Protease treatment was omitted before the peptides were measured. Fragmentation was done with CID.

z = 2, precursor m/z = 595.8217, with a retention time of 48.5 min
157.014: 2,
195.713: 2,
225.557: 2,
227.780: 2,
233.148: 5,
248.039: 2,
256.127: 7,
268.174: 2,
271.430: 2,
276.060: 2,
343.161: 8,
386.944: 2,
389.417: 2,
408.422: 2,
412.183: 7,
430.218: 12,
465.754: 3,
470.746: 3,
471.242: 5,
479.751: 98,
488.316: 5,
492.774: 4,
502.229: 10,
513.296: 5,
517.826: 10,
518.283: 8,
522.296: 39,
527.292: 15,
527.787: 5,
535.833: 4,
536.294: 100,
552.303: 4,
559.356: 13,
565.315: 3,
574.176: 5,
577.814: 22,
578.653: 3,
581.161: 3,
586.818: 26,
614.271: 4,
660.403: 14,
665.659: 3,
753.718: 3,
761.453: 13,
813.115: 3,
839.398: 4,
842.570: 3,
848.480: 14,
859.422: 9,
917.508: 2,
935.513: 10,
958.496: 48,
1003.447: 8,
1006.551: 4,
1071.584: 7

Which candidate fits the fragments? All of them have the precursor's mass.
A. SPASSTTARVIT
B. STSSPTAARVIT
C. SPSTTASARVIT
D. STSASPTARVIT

SPASSTTARVIT, candidate A. Matched ions (b and y): 17 for A, 10 for B, 11 for C and 11 for D.

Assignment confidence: firm, 99%
Matched peaks: [(233.148, "y2"), (256.127, "b3"), (343.161, "b4"), (412.183, "b5-H2O"), (430.218, "b9++"), (470.746, "b10-H2O++"), (471.242, "b10-NH3++"), (479.751, "b10++"), (488.316, "y4"), (527.292, "b11-H2O++"), (527.787, "b11-NH3++"), (536.294, "b11++"), (552.303, "y11++"), (559.356, "y5"), (586.818, "precursor-H2O++"), (614.271, "b7-H2O"), (660.403, "y6"), (761.453, "y7"), (848.480, "y8"), (859.422, "b9"), (917.508, "y9-H2O"), (935.513, "y9"), (958.496, "b10"), (1006.551, "y10"), (1071.584, "b11")]